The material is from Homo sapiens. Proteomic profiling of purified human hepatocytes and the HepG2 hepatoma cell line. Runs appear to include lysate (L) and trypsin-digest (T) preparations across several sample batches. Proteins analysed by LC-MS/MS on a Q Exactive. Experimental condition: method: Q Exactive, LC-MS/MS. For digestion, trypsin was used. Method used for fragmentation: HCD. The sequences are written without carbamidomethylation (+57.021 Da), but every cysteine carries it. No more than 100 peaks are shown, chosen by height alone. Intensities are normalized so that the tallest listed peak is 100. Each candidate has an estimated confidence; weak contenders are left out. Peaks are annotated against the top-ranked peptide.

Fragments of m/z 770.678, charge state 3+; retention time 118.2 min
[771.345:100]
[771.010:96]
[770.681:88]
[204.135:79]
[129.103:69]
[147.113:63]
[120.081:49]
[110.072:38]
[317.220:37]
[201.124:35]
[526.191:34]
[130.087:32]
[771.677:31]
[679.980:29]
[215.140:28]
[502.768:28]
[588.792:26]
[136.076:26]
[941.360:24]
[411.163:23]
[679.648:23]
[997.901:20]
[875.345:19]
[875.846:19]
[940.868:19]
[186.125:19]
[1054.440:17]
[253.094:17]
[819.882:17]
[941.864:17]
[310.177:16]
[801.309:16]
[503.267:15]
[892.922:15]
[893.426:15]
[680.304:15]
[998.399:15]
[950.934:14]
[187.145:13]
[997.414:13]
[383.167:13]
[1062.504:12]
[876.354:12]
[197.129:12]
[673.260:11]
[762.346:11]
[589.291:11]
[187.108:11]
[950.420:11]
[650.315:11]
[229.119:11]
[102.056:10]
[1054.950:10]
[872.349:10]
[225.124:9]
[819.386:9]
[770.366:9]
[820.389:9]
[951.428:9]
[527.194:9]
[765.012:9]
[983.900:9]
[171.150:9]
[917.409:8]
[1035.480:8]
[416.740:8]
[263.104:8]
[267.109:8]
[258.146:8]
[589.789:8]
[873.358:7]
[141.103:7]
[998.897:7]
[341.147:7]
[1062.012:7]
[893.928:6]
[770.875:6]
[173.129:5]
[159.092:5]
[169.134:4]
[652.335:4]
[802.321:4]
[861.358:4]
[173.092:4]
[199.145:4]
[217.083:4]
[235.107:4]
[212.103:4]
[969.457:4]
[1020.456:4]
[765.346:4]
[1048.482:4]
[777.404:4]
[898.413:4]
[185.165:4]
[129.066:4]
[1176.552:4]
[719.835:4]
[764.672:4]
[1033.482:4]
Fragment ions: 147.11 y1, 204.14 y2, 317.22 y3, 416.74 y7++, 502.77 y9++, 1176.55 y11, 588.79 y11++, 719.84 y13++, 819.39 y16++, 892.92 y17++, 950.42 y18++, 679.65 y19+++, 411.16 b4, 526.19 b5, 673.26 b6, 801.31 b8, 872.35 b9, 875.35 b17++, 940.87 b18++, 997.41 b19++, 129.10 y1-H2O, 130.09 y1-NH3, 186.13 y2-H2O, 187.11 y2-NH3, 383.17 a4, 764.67 p-H2O+++, 765.01 p-NH3+++, 770.68 p+++, 129.07 GA internal, 235.11 DF-CO internal, 253.09 HD internal, 263.10 DF internal, 267.11 EH internal, 102.06 immonium E, 110.07 immonium H, 120.08 immonium F, 503.27 y9++ isotope, 527.19 b5 isotope, 589.29 y11++ isotope, 589.79 y11++ 2nd isotope, 679.98 y19+++ isotope, 765.35 p-NH3+++ isotope, 771.01 p+++ isotope, 771.35 p+++ 2nd isotope, 771.68 p+++ 3rd isotope, 819.88 y16++ isotope, 820.39 y16++ 2nd isotope, 873.36 b9 isotope, 875.85 b17++ isotope, 876.35 b17++ 2nd isotope, 893.43 y17++ isotope, 893.93 y17++ 2nd isotope
Possible identities:
1. SGEHDFGAAFDGDGDRN[Deamidated]MILGK [very high]
Modified residues: deamidation on N17 | Molecular formula: C97H144N28O36S | Monoisotopic mass: 2309.0019 Da | Cleavages seen: 14 of 21 | Protein: Phosphoglucomutase-1 (PGM1, P36871) | Protein positions: 278-299 | Precursor neutral mass: 2309.012 Da | Residues the ladder does not order: S1-E3, G7-A8, F10-D11, G12-D13, G14-D15, R16-N17